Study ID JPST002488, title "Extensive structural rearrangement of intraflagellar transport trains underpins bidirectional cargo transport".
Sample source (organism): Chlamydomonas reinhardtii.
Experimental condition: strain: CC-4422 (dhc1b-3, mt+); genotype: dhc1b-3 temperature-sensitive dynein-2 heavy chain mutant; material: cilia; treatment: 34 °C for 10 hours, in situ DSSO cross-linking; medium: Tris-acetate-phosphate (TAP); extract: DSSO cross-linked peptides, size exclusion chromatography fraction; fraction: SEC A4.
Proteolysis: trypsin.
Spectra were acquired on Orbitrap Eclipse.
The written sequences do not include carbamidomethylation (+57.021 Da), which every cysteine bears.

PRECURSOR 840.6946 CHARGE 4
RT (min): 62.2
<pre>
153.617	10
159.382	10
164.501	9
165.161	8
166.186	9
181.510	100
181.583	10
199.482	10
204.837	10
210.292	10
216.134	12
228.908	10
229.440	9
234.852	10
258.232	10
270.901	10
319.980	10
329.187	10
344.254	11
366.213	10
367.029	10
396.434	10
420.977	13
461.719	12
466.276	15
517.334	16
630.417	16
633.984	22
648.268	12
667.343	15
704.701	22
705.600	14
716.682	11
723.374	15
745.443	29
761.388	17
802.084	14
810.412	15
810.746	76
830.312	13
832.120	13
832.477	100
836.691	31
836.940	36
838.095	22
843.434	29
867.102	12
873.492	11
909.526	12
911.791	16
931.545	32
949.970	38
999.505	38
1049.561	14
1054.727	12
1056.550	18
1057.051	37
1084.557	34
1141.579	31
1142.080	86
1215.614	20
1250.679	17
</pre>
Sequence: SKSSIGHPAESNPLHQLDVIGNFVSDLGSIIK
P(correct): 0.90
Modifications: none | Precursor error: -0.8 ppm | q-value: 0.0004 | Protein match: Cilia- and flagella-associated protein 73 (FAP73, M1V4Y8) | Taxon: Chlamydomonas reinhardtii
Fragment annotation: 216.134 b2, 466.276 y9 2+, 517.334 y5, 630.417 y6, 723.374 b21 3+, 745.443 y7, 761.388 b22 3+, 810.412 b23 3+, 832.477 y8, 843.434 b24 3+, 931.545 y9, 949.970 b18 2+, 999.505 b19 2+, 1084.557 b21 2+, 1141.579 b22 2+